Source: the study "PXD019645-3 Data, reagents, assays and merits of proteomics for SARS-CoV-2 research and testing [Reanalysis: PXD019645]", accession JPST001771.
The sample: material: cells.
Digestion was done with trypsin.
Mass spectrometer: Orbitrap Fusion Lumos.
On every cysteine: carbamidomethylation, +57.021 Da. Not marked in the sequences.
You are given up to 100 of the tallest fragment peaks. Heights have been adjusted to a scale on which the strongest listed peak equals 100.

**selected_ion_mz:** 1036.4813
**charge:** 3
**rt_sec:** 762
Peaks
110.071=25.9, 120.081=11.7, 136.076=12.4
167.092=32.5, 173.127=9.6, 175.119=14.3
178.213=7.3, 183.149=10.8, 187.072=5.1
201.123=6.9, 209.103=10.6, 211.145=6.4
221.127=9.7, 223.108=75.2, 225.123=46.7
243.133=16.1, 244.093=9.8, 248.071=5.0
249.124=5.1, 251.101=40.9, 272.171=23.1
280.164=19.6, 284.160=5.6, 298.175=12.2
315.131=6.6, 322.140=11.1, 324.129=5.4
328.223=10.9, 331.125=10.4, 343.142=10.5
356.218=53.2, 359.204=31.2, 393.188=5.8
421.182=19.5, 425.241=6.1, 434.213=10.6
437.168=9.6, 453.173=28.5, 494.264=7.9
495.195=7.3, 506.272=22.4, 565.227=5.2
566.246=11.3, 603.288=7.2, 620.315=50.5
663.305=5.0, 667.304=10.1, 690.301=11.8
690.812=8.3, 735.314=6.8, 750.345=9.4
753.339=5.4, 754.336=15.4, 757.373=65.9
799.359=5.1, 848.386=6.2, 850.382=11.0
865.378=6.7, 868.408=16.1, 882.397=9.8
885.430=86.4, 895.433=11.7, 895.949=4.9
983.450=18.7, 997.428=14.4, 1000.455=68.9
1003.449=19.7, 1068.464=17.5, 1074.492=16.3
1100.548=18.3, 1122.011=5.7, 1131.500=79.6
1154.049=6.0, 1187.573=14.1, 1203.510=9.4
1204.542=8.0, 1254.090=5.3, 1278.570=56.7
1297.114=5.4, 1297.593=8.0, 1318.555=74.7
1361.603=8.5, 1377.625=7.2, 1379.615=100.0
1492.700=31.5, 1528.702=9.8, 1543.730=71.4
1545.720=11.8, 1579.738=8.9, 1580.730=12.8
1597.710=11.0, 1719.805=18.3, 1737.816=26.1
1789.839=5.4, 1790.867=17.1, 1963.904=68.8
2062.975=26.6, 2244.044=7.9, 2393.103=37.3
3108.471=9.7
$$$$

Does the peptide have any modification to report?
No modifications to list.

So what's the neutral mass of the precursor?
M = (m/z − 1.00728) × 3 = 3106.422 Da.

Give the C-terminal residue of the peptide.
R (arginine).

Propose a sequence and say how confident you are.
SYADQSTLHAEDPLSITFMDQHNFSPR
Conf.: 0.99
Alternatives: none

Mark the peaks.
175.119 [y1+], 272.171 [y2+], 359.204 [y3+], 506.272 [y4+], 620.315 [y5+], 757.373 [y6+], 885.430 [y7+], 1000.455 [y8+], 1131.500 [y9+], 566.246 [y9++], 1278.570 [y10+], 1379.615 [y11+], 1492.700 [y12+], 1579.738 [y13+], 895.433 [y15++], 251.101 [b2+], 322.140 [b3+], 437.168 [b4+], 565.227 [b5+], 1003.449 [b9+], 1074.492 [b10+], 1318.555 [b12+], 1528.702 [b14+], 603.288 [y5-NH3+], 868.408 [y7-NH3+], 434.213 [y7-H2O++], 1361.603 [y11-H2O+], 848.386 [b8-H2O+], 1597.710 [b15-H2O+], 799.359 [b15-H2O++], 223.108 [a2+], 173.127 [int(LS-CO)], 183.149 [int(PL-CO)], 187.072 [int(AD)], 201.123 [int(LS)], 209.103 [int(HA)], 211.145 [int(PL)], 221.127 [int(TF-CO)], 244.093 [int(DQ)], 249.124 [int(TF)], 280.164 [int(PLS-H2O)], 298.175 [int(PLS)], 315.131 [int(ADQ)], 331.125 [int(DQS)], 453.173 [int(HAED)], 495.195 [int(DQHN)], 110.071 [H immonium], 120.081 [F immonium], 136.076 [Y immonium], 1580.730 [y13+ 13C]